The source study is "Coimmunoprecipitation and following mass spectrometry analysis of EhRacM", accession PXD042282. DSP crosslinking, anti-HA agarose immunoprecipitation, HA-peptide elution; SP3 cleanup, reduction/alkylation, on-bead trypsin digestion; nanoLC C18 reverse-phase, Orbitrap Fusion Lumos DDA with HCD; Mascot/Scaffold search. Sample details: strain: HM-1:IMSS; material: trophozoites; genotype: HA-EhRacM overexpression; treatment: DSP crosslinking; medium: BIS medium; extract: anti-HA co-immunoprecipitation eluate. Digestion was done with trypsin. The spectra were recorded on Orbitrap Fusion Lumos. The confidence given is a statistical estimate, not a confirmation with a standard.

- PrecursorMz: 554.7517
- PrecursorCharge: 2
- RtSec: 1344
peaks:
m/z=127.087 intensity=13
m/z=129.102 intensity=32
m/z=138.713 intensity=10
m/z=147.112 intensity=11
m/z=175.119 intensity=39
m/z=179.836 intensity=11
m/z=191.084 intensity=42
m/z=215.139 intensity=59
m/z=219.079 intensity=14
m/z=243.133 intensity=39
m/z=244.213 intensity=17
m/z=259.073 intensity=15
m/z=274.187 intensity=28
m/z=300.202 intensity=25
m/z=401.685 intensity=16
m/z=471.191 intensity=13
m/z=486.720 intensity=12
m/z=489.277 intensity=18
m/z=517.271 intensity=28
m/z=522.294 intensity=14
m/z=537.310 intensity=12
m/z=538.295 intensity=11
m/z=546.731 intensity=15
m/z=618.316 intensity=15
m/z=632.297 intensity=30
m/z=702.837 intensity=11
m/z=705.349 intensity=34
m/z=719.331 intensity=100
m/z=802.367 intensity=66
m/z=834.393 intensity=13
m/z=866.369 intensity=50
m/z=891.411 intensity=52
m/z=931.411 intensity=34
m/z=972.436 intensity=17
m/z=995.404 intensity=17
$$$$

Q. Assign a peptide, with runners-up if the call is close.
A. IEM(ox)SDNEVR
Match confidence: confident
Other contenders: none in contention

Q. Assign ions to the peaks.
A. 175.12 = y1 | 274.19 = y2 | 517.27 = y4 | 632.30 = y5 | 719.33 = y6 | 866.37 = y7 | 995.40 = y8 | 243.13 = b2 | 802.37 = y7-CH4SO | 931.41 = y8-CH4SO | 215.14 = a2

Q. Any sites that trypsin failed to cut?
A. Count: 0.

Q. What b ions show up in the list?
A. b2.

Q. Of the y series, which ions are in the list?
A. y1, y2, y4, y5, y6, y7 and y8.

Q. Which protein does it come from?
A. Inositol polyphosphate 5-phosphatase, putative (EHI_160860, C4M2Q4), residues 525 to 533.